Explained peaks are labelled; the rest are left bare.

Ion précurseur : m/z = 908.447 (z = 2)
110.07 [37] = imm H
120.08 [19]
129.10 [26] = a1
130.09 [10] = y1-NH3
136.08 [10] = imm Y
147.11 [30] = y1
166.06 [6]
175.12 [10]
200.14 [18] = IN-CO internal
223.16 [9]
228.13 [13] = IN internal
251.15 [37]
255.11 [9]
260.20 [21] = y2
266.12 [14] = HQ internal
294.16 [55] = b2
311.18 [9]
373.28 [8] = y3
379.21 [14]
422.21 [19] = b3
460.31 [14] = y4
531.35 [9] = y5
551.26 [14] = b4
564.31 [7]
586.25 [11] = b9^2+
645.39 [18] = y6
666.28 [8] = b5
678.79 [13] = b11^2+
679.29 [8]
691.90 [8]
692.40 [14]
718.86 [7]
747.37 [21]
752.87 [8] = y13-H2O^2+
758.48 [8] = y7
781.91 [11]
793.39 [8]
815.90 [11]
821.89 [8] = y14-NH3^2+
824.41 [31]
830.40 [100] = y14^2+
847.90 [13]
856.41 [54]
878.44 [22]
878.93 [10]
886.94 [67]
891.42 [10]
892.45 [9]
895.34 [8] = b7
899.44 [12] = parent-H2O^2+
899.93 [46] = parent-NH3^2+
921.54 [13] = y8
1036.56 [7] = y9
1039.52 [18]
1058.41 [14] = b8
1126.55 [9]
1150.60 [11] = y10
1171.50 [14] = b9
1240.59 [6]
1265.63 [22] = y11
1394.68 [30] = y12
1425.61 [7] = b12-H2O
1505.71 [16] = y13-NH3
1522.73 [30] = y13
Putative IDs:
1) (carb)-LHQEDNDYINASLIK, probability 99%
Modified residues: carbamylation on the N-terminus | Elemental formula: C78H122N22O28 | Matched intensity: 61% | Cleavages seen: 14 of 14 | Precursor neutral mass: 1814.879 Da

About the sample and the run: This sample is of Homo sapiens origin. Recorded for this sample: material: cell line; strain: 59M. The digest was prepared with trypsin. Which fragmentation method? HCD.